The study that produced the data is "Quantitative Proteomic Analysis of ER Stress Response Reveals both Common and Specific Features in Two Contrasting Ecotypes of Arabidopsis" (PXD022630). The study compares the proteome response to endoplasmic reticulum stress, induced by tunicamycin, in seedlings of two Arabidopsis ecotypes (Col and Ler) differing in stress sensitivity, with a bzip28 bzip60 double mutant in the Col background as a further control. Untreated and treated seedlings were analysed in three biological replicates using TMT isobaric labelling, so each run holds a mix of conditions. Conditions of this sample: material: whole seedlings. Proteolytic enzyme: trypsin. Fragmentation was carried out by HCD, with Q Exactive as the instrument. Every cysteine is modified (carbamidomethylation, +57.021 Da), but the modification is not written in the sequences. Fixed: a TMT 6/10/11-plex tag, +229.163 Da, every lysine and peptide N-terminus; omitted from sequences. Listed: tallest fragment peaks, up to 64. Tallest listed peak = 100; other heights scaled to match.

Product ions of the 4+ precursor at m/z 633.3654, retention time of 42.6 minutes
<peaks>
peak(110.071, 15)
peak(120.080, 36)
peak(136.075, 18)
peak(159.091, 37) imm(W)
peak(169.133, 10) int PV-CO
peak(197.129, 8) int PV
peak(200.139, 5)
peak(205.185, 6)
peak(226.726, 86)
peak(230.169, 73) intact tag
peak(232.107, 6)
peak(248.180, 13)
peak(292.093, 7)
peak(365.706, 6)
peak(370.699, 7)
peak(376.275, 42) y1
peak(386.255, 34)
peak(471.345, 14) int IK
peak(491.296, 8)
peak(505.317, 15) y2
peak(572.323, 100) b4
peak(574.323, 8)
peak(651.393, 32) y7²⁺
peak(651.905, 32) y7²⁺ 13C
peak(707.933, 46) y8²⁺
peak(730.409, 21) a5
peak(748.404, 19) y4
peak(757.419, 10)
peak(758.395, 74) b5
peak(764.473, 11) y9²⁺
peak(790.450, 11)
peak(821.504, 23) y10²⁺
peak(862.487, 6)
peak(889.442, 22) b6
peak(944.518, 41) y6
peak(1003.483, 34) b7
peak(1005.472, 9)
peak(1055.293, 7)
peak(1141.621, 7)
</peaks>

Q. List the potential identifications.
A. GLGDWMNIIKPVNEEK
Estimated confidence: 90%

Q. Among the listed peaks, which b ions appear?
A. b4, b5, b6 and b7.

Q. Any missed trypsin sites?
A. None present.